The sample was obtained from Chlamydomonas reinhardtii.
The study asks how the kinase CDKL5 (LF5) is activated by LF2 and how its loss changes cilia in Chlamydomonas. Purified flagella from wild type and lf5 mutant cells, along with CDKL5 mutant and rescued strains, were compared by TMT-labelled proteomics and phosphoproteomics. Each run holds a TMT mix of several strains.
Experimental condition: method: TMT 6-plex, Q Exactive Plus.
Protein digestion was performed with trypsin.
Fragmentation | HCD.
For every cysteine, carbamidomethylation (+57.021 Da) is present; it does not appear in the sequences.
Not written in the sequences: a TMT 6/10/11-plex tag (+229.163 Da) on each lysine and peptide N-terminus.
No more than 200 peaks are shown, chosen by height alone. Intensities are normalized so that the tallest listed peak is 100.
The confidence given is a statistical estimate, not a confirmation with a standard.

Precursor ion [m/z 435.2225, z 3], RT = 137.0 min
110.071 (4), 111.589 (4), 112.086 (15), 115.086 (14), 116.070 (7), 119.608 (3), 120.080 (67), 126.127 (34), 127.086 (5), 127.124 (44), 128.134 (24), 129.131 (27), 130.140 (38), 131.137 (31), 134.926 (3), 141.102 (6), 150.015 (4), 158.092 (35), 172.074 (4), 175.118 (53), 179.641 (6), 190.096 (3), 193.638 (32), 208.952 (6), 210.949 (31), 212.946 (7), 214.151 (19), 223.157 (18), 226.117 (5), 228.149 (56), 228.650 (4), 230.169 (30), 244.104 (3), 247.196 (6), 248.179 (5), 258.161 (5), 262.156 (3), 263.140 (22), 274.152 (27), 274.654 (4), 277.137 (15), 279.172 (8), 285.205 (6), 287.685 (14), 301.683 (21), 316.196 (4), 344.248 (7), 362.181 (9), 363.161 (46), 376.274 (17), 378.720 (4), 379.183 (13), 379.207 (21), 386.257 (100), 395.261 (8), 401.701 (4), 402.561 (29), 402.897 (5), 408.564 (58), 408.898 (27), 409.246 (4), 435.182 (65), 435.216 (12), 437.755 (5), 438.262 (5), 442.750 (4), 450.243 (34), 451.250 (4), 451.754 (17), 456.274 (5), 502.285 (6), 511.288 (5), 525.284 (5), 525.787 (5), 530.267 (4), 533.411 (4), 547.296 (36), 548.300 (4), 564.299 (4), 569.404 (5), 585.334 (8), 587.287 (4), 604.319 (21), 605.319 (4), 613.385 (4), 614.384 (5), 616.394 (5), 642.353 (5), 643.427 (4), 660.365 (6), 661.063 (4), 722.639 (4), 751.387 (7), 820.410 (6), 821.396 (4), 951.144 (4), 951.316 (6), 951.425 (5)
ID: RS[Phospho]FGPAGFR
How sure: 0.99
Other contenders: none
Mods: phosphorylation on S2
Monoisotopic mass: 1302.6437 Da
Precursor mass error: +1.5 ppm
Intensity explained: 52%
Bond coverage: 7 of 8
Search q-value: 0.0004
Order not shown by the fragments: G7-F8
Fragment assignments:
112.09,immonium R-NH3
120.08,immonium F
126.13,tag reporter
127.12,tag reporter
128.13,tag reporter
129.13,tag reporter
130.14,tag reporter
131.14,tag reporter
158.09,y1-NH3
175.12,y1
193.64,b1++
226.12,internal GPA
228.15,b2-H3PO4++
228.65,b2-H3PO4++ 13C
230.17,whole tag
274.15,y5++
274.65,y5++ 13C
277.14,b2++
301.68,b3-H3PO4++
362.18,y3-NH3
378.72,b5-H3PO4++
379.18,b4++
379.21,y3
402.56,prec-H3PO4+++
402.90,prec-H3PO4+++ 13C
442.75,b7-H3PO4++
450.24,y4
451.25,y4 13C
530.27,y5-NH3
547.30,y5
548.30,y5 13C
587.29,y6-NH3
604.32,y6
605.32,y6 13C
751.39,y7
820.41,y8-H3PO4